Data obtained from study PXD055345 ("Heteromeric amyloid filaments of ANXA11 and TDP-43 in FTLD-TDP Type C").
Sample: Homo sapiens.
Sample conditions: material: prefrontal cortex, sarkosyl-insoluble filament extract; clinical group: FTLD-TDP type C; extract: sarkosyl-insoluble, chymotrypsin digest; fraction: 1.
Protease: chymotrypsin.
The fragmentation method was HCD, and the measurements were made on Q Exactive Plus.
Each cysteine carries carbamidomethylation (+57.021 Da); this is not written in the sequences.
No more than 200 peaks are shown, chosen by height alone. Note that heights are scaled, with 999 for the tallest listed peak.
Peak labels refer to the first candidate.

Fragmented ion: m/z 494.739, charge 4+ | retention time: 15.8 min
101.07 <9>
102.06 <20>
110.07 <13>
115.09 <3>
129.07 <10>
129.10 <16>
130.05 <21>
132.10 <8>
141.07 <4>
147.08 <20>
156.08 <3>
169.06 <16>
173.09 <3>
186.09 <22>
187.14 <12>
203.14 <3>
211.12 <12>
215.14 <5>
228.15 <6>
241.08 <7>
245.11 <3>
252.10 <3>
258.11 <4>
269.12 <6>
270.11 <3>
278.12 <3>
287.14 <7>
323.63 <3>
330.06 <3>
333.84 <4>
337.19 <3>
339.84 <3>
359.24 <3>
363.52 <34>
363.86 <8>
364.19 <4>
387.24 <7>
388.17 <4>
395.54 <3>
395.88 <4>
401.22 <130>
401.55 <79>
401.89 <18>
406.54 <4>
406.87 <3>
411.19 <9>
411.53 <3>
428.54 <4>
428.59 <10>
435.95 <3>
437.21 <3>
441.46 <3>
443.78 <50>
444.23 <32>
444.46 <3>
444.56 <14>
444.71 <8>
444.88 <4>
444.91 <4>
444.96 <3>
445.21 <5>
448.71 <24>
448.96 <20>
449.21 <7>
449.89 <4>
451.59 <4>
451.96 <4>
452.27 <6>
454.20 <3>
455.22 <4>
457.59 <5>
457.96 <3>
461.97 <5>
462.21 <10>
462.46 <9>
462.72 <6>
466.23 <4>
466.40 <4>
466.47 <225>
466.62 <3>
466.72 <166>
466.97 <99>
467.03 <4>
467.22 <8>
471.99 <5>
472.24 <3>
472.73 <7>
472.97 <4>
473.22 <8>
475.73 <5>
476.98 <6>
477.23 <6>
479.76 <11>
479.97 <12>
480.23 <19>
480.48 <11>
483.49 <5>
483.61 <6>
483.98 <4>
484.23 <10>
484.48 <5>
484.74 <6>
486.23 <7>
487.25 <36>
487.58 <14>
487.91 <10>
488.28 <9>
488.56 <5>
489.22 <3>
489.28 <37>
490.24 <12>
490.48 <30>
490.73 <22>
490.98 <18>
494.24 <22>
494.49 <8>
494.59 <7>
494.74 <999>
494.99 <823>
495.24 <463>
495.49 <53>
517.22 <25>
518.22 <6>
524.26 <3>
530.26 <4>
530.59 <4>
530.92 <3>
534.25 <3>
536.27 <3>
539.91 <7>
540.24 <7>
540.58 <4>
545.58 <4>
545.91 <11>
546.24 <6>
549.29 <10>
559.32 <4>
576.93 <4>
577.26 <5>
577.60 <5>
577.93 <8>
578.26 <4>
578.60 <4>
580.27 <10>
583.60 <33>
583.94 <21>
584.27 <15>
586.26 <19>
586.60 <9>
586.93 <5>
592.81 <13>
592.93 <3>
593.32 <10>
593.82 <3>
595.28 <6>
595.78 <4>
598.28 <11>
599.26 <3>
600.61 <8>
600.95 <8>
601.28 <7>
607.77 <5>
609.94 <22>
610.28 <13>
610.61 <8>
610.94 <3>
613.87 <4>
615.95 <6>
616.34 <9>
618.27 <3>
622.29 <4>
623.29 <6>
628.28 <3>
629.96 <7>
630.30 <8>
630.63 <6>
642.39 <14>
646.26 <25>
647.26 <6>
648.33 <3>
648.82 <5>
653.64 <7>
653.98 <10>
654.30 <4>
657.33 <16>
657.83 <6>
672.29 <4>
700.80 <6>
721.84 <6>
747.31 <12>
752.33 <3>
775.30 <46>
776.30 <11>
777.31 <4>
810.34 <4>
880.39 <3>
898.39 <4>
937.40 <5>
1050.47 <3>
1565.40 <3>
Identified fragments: 132.10 is y1 | 203.14 is y2 | 359.24 is y3 | 488.28 is y4 | 559.32 is y5 | 616.34 is y6 | 479.76 is y9²⁺ | 401.22 is y11³⁺ | 444.23 is y12³⁺ | 487.25 is y13³⁺ | 530.26 is y14³⁺ | 583.60 is y15³⁺ | 476.98 is y16⁴⁺ | 228.15 is b2 | 388.17 is b3 | 517.22 is b4 | 646.26 is b5 | 323.63 is b5²⁺ | 775.30 is b6 | 411.19 is b10³⁺ | 454.20 is b11³⁺ | 539.91 is b14³⁺ | 549.29 is y10-NH3²⁺ | 592.81 is y11-NH3²⁺ | 657.33 is y12-NH3²⁺ | 721.84 is y13-NH3²⁺ | 211.12 is b2-NH3 | 607.77 is b10-NH3²⁺ | 672.29 is b11-NH3²⁺ | 700.80 is b12-NH3²⁺ | 489.22 is a4 | 618.27 is a5 | 747.31 is a6 | 490.24 is precursor-H2O⁴⁺ | 490.48 is precursor-NH3⁴⁺ | 494.74 is precursor⁴⁺ | 258.11 is EGA internal | 102.06 is Imm-E | 401.55 is y11³⁺ M+1 | 401.89 is y11³⁺ M+2 | 411.53 is b10³⁺ M+1 | 444.56 is y12³⁺ M+1 | 477.23 is y16⁴⁺ M+1 | 487.58 is y13³⁺ M+1 | 487.91 is y13³⁺ M+2 | 490.73 is precursor-NH3⁴⁺ M+1 | 490.98 is precursor-NH3⁴⁺ M+2 | 494.99 is precursor⁴⁺ M+1 | 495.24 is precursor⁴⁺ M+2 | 495.49 is precursor⁴⁺ M+3 | 518.22 is b4 M+1 | 540.24 is b14³⁺ M+1 | 540.58 is b14³⁺ M+2 | 583.94 is y15³⁺ M+1 | 584.27 is y15³⁺ M+2 | 593.32 is y11-NH3²⁺ M+1 | 593.82 is y11-NH3²⁺ M+2 | 647.26 is b5 M+1 | 776.30 is b6 M+1 | 777.31 is b6 M+2
Candidate: ARCEEESRGREGAERAL
Conf.: 0.99
Competing matches: none close
PTMs: only the fixed ones
Theoretical neutral mass: 1974.9290 Da
Bonds covered: 14 of 16
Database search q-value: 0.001
Source protein: Alpha-internexin (INA, Q16352)
Protein's organism: Homo sapiens
Measured neutral mass: 1974.927 Da
Termini: one end was not made by the enzyme